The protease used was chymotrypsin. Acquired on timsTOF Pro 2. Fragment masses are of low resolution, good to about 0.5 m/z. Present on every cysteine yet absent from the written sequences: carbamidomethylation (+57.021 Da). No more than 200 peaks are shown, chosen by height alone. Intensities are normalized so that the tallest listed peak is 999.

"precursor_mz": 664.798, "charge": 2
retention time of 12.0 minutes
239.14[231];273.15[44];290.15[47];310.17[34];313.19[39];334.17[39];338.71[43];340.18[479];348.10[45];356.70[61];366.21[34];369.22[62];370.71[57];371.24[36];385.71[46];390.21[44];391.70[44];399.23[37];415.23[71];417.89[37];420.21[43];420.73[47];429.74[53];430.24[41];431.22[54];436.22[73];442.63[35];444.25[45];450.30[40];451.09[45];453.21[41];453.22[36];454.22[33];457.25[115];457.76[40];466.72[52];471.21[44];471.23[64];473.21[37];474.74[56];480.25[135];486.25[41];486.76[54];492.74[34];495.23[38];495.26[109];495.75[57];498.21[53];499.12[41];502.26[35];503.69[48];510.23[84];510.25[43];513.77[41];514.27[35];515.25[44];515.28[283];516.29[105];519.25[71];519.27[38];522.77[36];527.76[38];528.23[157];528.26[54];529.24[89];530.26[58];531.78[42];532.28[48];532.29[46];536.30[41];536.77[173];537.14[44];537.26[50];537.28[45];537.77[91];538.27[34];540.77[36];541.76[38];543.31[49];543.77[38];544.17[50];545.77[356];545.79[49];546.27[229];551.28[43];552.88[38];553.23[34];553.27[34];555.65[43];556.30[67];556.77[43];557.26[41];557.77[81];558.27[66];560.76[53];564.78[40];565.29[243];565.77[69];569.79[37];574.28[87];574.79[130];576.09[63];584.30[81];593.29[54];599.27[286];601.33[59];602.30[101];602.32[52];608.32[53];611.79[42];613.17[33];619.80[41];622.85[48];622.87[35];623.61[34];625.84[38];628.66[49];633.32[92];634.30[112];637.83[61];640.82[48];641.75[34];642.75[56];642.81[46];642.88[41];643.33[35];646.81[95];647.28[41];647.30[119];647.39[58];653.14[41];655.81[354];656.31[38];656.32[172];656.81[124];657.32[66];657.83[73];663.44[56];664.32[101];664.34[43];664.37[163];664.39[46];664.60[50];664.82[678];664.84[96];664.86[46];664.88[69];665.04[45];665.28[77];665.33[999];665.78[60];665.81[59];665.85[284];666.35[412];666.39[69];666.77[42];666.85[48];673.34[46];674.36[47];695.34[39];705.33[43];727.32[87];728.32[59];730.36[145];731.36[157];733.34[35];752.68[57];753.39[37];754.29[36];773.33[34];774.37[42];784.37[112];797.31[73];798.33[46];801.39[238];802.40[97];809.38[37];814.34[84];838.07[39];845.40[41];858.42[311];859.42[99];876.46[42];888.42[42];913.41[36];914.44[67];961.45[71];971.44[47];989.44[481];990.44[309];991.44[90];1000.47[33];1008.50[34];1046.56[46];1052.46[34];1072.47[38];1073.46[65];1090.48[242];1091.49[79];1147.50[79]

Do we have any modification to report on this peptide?
No reportable modification.

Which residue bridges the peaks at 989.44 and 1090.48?
The interval measures 101.04 and matches threonine (T), residue mass 101.05.

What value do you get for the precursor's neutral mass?
Computed: 1327.581 Da. Method: (m/z − 1.00728) × 2.

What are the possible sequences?
GSNKGASQAGMTGY (secure)

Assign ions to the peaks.
mz,ion
239.14,y2
340.18,y3
369.22,b4-H2O
444.25,b5
453.21,y4-H2O
471.23,y4
498.21,b6-NH3
510.23,y5-H2O
515.28,b6
516.29,b6 isotope
528.23,y5
545.77,b12^2
574.28,a7 or b13^2
584.30,b7-H2O
599.27,y6
602.30,b7
655.81,parent-H2O^2
727.32,y7
730.36,b8
784.37,b9-NH3
801.39,b9
802.40,b9 isotope
814.34,y8
858.42,b10
859.42,b10 isotope
971.44,b11-H2O
989.44,b11
990.44,b11 isotope
1052.46,y11-H2O
1072.47,b12-H2O
1073.46,b12-NH3
1090.48,b12
1091.49,b12 isotope
1147.50,b13

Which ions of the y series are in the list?
y2, y3, y4, y5, y6, y7 and y8.

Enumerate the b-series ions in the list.
b5, b6, b7, b8, b9, b10, b11, b12 and b13.

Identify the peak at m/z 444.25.
What appears at m/z 444.25 is b5, namely the first 5 residues (GSNKG), charge 1+.